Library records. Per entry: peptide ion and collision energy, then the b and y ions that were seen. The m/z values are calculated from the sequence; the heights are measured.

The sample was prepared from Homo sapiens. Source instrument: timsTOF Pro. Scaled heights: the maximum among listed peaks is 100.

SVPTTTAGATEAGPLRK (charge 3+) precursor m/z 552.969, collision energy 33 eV
mz:321.208 ab:100 (y6^2)
mz:385.730 ab:29 (y7^2)
mz:416.298 ab:26 (y3)
mz:513.351 ab:38 (y4)
mz:570.372 ab:72 (y5)
mz:586.325 ab:68 (y12^2)
mz:636.849 ab:86 (y13^2)
mz:641.409 ab:41 (y6)
mz:687.373 ab:68 (y14^2)
mz:735.899 ab:60 (y15^2)
mz:770.452 ab:13 (y7)
mz:871.500 ab:74 (y8)
mz:887.447 ab:21 (b10)
mz:999.558 ab:78 (y10)
mz:1070.595 ab:14 (y11)
mz:1171.643 ab:43 (y12)

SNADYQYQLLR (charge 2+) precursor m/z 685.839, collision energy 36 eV
mz:288.203 ab:68 (y2)
mz:388.146 ab:58 (b4)
mz:401.287 ab:93 (y3)
mz:529.346 ab:37 (y4)
mz:551.210 ab:43 (b5)
mz:692.409 ab:81 (y5)
mz:820.468 ab:100 (y6)
mz:983.531 ab:35 (y7)
mz:1098.558 ab:36 (y8)
mz:1169.595 ab:48 (y9)

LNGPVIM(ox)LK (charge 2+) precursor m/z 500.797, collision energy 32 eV
mz:285.156 ab:87 (b3)
mz:619.385 ab:68 (y5)
mz:716.438 ab:62 (y6)
mz:773.459 ab:78 (y7)
mz:887.502 ab:100 (y8)

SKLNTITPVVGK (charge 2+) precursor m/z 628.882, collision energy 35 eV
mz:499.324 ab:100 (y5)
mz:544.309 ab:11 (b5)
mz:600.372 ab:33 (y6)
mz:657.393 ab:25 (b6)
mz:713.456 ab:45 (y7)
mz:758.441 ab:21 (b7)
mz:814.503 ab:31 (y8)
mz:928.546 ab:21 (y9)
mz:954.562 ab:30 (b9)
mz:1041.630 ab:6 (y10)
mz:1053.630 ab:23 (b10)

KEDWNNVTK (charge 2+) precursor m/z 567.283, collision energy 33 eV
mz:248.160 ab:33 (y2)
mz:373.172 ab:60 (b3)
mz:559.251 ab:63 (b4)
mz:575.315 ab:37 (y5)
mz:673.294 ab:46 (b5)
mz:761.394 ab:80 (y6)
mz:787.337 ab:100 (b6)
mz:876.421 ab:20 (y7)
mz:886.405 ab:45 (b7)

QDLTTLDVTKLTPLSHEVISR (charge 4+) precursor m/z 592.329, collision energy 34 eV
mz:370.706 ab:38 (y6^2)
mz:375.235 ab:42 (y3)
mz:414.222 ab:37 (y7^2)
mz:470.764 ab:37 (y8^2)
mz:474.303 ab:35 (y4)
mz:519.291 ab:39 (y9^2)
mz:603.346 ab:100 (y5)
mz:626.356 ab:49 (y11^2)
mz:690.404 ab:34 (y12^2)
mz:713.893 ab:28 (b13^2)
mz:740.405 ab:15 (y6)
mz:740.928 ab:26 (y13^2)
mz:827.437 ab:47 (y7)
mz:940.521 ab:23 (y8)
mz:1005.565 ab:45 (y18^2)
mz:1037.574 ab:21 (y9)
mz:1138.621 ab:18 (y10)
mz:1251.706 ab:18 (y11)
mz:1480.848 ab:7 (y13)

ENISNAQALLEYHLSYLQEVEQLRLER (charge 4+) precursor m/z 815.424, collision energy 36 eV
mz:244.093 ab:84 (b2)
mz:357.177 ab:16 (b3)
mz:444.209 ab:60 (b4)
mz:521.804 ab:72 (y8^2)
mz:586.325 ab:57 (y9^2)
mz:650.354 ab:100 (y10^2)
mz:706.896 ab:59 (y11^2)
mz:888.486 ab:97 (y14^2)
mz:1103.069 ab:60 (y17^2)
mz:1159.611 ab:57 (y18^2)
mz:1216.153 ab:91 (y19^2)
mz:1251.671 ab:74 (y20^2)

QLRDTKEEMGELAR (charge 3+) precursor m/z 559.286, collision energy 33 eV
mz:500.757 ab:100 (b8^2)
mz:513.278 ab:53 (b4)
mz:531.766 ab:63 (y9^2)
mz:545.304 ab:10 (y5)
mz:676.345 ab:79 (y6)
mz:742.421 ab:37 (b6)
mz:805.387 ab:21 (y7)
mz:871.463 ab:58 (b7)
mz:934.430 ab:32 (y8)
mz:1000.506 ab:32 (b8)

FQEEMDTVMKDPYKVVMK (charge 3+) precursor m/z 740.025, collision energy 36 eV
mz:276.134 ab:100 (b2)
mz:405.177 ab:85 (b3)
mz:767.448 ab:66 (y6)
mz:780.287 ab:68 (b6)
mz:842.927 ab:74 (y14^2)
mz:864.501 ab:35 (y7)
mz:907.448 ab:51 (y15^2)
mz:971.970 ab:70 (y16^2)
mz:1035.999 ab:32 (y17^2)
mz:1238.664 ab:6 (y10)
mz:1354.565 ab:20 (b11)

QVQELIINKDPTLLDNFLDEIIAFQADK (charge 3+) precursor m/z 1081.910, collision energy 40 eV
mz:333.177 ab:61 (y3)
mz:461.235 ab:59 (y4)
mz:598.320 ab:46 (b5)
mz:608.304 ab:25 (y5)
mz:679.341 ab:84 (y6)
mz:690.380 ab:31 (b12^2)
mz:711.404 ab:30 (b6)
mz:746.922 ab:98 (b13^2)
mz:792.425 ab:44 (y7)
mz:803.464 ab:100 (b14^2)
mz:824.488 ab:37 (b7)
mz:860.978 ab:43 (b15^2)
mz:876.446 ab:89 (y15^2)
mz:905.509 ab:38 (y8)
mz:917.999 ab:21 (b16^2)
mz:932.988 ab:37 (y16^2)
mz:938.531 ab:20 (b8)
mz:983.512 ab:25 (y17^2)
mz:991.533 ab:46 (b17^2)
mz:1032.038 ab:36 (y18^2)
mz:1034.552 ab:65 (y9)
mz:1048.075 ab:40 (b18^2)
mz:1066.625 ab:16 (b9)
mz:1105.589 ab:51 (b19^2)
mz:1149.579 ab:63 (y10)
mz:1153.599 ab:38 (y20^2)
mz:1170.110 ab:21 (b20^2)
mz:1181.652 ab:19 (b10)
mz:1210.621 ab:29 (y21^2)
mz:1226.652 ab:51 (b21^2)
mz:1262.663 ab:22 (y11)
mz:1267.163 ab:25 (y22^2)
mz:1323.705 ab:41 (y23^2)
mz:1379.753 ab:27 (b12)
mz:1380.247 ab:35 (y24^2)
mz:1392.247 ab:20 (b24^2)
mz:1492.837 ab:17 (b13)